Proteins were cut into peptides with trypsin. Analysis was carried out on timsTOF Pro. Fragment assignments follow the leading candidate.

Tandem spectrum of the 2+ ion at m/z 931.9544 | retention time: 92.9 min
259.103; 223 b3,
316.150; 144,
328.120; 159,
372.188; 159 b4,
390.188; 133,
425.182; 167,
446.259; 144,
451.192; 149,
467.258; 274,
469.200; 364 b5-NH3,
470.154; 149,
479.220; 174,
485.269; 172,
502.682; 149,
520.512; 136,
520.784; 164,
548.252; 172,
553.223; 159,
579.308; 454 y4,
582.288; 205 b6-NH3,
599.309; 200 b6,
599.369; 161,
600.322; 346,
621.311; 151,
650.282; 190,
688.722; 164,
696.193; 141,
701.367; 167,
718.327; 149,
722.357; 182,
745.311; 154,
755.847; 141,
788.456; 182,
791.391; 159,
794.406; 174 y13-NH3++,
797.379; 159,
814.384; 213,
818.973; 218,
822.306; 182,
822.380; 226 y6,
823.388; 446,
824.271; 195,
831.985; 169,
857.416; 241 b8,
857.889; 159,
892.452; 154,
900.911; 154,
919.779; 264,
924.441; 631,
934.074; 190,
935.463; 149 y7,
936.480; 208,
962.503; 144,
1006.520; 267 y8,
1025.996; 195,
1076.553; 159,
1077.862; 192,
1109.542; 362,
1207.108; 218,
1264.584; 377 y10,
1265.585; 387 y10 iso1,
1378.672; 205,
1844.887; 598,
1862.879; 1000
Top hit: GSNINIEEALNEFWAR, 0.90
Precursor error: -0.9 ppm
Backbone bonds with an ion: 7 of 15
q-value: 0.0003
Order taken from the database: G1-N3, N5-I6, N11-E12, F13-R16